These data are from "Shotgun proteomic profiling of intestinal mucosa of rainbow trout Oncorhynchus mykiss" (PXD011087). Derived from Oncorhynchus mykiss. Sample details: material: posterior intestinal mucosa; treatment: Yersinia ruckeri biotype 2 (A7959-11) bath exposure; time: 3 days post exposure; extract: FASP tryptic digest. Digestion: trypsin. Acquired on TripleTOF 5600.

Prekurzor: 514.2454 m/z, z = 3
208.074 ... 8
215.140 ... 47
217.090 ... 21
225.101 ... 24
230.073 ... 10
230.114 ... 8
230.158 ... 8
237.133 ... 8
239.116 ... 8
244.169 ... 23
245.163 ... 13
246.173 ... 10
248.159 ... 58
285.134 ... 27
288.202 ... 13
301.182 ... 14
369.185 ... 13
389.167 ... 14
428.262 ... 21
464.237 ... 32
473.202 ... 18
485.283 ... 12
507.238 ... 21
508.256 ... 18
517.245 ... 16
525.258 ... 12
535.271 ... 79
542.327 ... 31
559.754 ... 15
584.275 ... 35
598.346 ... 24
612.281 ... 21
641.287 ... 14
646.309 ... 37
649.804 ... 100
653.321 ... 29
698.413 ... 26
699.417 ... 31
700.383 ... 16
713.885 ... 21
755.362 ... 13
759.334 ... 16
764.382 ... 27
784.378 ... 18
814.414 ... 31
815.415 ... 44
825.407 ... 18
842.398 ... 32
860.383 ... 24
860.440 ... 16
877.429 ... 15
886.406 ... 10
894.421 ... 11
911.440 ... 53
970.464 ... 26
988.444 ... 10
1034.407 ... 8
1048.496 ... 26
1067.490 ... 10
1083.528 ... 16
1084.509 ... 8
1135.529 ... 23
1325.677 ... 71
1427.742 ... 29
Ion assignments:
248.159	y2
464.237	y4
535.271	y5
764.382	y7
911.440	y8
1048.496	y9
1135.529	y10
649.804	y11(2+)
646.309	y6-NH3
894.421	y8-NH3
559.754	y10-NH3(2+)
641.287	y11-NH3(2+)
612.281	b5-H2O
759.334	b6-H2O
860.383	b7-H2O
988.444	b8-H2O
215.140	a2
389.167	internal ATDT
Best candidate: EIYSHFTQATDTK, confident
Modifications: none
Calculated monoisotopic mass: 1539.7205 Da
Mass error: -4.0 ppm
Bond coverage: 8 of 12
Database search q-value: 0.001
Residues whose order the peaks leave open: E1-I2, T7-Q8, T10-D11, T12-K13